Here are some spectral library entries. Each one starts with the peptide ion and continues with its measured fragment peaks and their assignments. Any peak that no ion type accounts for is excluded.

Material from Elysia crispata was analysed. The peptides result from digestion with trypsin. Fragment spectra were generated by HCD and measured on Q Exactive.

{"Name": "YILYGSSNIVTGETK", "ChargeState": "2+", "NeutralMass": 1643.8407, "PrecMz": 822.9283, "productMz": [129.102,130.087,136.076,147.112,183.113,201.124,248.160,249.160,277.155,434.226,535.276,634.343,747.412,861.480,1092.557,1093.544,1255.614,1256.621], "y": [25,8,73,10,7,8,10,100,69,15,23,22,13,9,25,17,11,17], "assignment": ["y1-H2O","y1-NH3","imm. Y","y1","internal-VT-H2O","internal-VT","y2","a2","b2","y4","y5","y6","y7","y8","y11","b10-NH3","y12","y12 13C"]}
How sure: 99%

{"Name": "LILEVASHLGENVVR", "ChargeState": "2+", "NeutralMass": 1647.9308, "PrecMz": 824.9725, "productMz": [175.119,199.181,227.176,274.189,340.260,356.220,455.287,469.306,673.366,786.449,923.507,1010.545,1081.563,1180.654,1309.699,1422.764], "y": [90,70,85,26,29,24,17,51,55,41,58,65,100,38,48,26], "assignment": ["y1","a2","b2","y2","b3","internal-ILE","internal-ILEV","b4","y6","y7","y8","y9","y10","y11","y12","y13"]}
How sure: 99%

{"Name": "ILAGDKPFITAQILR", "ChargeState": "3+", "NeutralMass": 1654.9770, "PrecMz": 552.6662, "productMz": [120.081,158.092,175.119,199.180,227.176,244.130,301.151,358.215,529.348,600.383,701.432,715.413,814.508,961.589,1058.636], "y": [41,4,23,50,17,15,8,5,14,15,32,7,8,14,100], "assignment": ["imm. F","y1-NH3","y1","a2","b2","internal-DK","internal-GDK","internal-PFI","y4","y5","y6","y13++","y7","y8","y9"]}
How sure: 99%

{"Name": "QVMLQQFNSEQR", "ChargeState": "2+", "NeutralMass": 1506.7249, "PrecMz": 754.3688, "productMz": [104.053,120.081,158.093,175.119,200.139,210.123,228.134,303.177,341.164,342.150,359.176,519.252,633.299,745.855,780.359,908.419,1019.446,1036.489,1149.548,1280.602], "y": [59,15,15,85,100,44,73,43,36,33,46,20,43,17,70,62,37,84,50,70], "assignment": ["imm. M","imm. F","y1-NH3","y1","a2","b2-H2O","b2","y2","b3-H2O","b3-NH3","b3","y4","y5","precursor-NH3++","y6","y7","y8-NH3","y8","y9","y10"]}
How sure: 99%